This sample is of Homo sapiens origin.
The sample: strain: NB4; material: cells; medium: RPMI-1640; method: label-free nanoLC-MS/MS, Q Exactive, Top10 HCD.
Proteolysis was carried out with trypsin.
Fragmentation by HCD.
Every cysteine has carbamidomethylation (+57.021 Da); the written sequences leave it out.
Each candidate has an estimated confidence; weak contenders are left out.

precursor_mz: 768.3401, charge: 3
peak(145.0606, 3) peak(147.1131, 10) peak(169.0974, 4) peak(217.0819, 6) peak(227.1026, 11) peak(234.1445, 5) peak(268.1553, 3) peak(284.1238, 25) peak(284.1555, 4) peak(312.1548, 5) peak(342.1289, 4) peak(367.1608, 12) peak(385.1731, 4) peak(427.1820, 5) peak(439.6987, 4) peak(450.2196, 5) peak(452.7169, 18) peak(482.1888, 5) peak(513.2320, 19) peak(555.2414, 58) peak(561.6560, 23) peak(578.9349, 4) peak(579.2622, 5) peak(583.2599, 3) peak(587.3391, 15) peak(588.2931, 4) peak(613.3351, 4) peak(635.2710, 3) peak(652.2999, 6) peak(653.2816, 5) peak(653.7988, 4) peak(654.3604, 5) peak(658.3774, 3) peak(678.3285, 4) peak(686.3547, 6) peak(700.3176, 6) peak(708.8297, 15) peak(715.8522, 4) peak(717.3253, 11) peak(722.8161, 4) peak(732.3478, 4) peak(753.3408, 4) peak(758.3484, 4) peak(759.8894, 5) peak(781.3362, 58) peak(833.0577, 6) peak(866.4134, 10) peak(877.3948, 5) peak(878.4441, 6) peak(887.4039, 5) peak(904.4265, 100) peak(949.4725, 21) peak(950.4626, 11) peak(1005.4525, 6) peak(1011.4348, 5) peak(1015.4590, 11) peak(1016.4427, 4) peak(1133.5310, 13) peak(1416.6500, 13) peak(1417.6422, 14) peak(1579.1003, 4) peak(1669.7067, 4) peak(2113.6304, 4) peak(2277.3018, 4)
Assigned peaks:
  147.1131 y1
  234.1445 y2
  450.2196 y4
  678.3285 y6
  904.4265 y8
  452.7169 y8++
  1133.5310 y10
  1416.6500 y13
  708.8297 y13++
  887.4039 y8-NH3
  1015.4590 y9-NH3
  700.3176 y13-NH3++
  877.3948 y16-NH3++
  284.1238 PAD internal
  342.1289 PED internal
  385.1731 PADT internal
  513.2320 PADTQ internal
  1417.6422 y13 M+1
Possible identities:
  [+42.0106]-M[+15.9949]EVDQPEPADTQPEDISESK, good, 90%
Chemical formula: C94H147N23O42S
Theoretical neutral mass: 2301.9795 Da
Error: +8.2 ppm
Matched intensity: 42%
Bond coverage: 7 of 19
Protein: Histone acetyltransferase p300 (EP300, Q09472)
Protein positions: 982-1001
Protein's organism: Homo sapiens
Residues whose order the peaks leave open: M1-E7, P8-D10, T11-Q12, P13-E14, D15-I16, S17-E18